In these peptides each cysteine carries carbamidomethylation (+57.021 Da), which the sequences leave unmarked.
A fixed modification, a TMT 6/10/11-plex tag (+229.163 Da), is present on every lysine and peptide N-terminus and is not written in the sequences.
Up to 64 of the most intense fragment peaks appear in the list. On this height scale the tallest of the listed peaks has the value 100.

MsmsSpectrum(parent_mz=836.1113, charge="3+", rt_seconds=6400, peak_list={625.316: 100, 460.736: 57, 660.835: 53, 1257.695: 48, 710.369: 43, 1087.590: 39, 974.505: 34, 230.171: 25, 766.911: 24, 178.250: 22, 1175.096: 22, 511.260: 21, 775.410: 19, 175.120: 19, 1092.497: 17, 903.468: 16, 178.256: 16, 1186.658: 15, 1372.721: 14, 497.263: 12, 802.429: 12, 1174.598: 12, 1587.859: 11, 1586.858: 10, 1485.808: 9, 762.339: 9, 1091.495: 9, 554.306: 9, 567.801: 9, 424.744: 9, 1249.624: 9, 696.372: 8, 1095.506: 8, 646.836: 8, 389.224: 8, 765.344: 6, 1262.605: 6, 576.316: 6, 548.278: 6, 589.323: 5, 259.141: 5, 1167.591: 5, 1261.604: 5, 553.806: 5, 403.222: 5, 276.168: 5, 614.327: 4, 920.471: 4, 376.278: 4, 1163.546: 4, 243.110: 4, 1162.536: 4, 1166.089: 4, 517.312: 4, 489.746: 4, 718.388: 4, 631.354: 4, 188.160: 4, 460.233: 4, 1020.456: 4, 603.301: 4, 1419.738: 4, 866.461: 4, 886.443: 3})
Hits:
1. QGARYDTLDAVLAQGSNQITR, good, 90%
PTMs: only the fixed ones
Precursor error: -0.7 ppm
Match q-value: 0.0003
Species: Desulfitobacterium hafniense
Order not fixed by the main ion series: Q1-Y5, Q18-I19
Assignments:
  175.120 y1
  230.171 cleaved tag
  243.110 int. NQ
  259.141 y2-NH3
  276.168 y2
  403.222 b5^2
  460.736 b6^2
  511.260 b7^2
  517.312 y4
  567.801 b8^2
  614.327 y5-NH3
  625.316 b9^2
  631.354 y5
  660.835 b10^2
  710.369 b11^2
  718.388 y6
  766.911 b12^2
  775.410 y7
  802.429 b13^2
  866.461 b14^2
  886.443 y8-NH3
  903.468 y8
  920.471 b6
  974.505 y9
  1087.590 y10
  1186.658 y11
  1249.624 b9
  1257.695 y12
  1372.721 y13
  1419.738 b11
  1485.808 y14
  1586.858 y15
  1587.859 y15 M+1

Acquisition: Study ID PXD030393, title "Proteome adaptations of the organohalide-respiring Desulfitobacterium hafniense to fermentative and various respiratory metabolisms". The sample was taken from Desulfitobacterium hafniense DCB-2. Digestion was done with trypsin. Peptides were fragmented with HCD and the spectra were recorded on Orbitrap Fusion Lumos.